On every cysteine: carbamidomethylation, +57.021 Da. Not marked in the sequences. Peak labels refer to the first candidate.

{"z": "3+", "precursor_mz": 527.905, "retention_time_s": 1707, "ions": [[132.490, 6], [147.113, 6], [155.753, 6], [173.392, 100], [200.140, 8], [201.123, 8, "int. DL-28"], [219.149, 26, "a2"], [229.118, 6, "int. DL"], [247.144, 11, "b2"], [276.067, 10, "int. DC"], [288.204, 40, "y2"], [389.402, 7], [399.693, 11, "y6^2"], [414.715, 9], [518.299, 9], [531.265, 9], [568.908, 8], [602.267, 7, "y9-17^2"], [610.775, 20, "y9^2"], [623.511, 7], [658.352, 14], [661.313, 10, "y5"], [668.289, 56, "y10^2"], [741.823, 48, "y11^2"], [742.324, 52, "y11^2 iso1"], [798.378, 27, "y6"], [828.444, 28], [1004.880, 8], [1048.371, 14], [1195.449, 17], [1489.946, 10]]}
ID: VFDCYVHEQ[Deamidated]DLR
Estimated confidence: 95%
Modifications: deamidation on Q9
Chemical formula: C69H100N18O23S
Protein: Uncharacterized protein (FEAC_13850, A0A0D8FUC5)
Position in protein: 135-146
Observed mass: 1580.693 Da

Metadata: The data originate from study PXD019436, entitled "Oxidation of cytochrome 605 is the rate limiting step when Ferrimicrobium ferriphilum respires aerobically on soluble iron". Species of origin: Ferrimicrobium acidiphilum DSM 19497. Proteolytic enzyme: trypsin. Mass spectrometer: Orbitrap Fusion. Fragmentation method: HCD.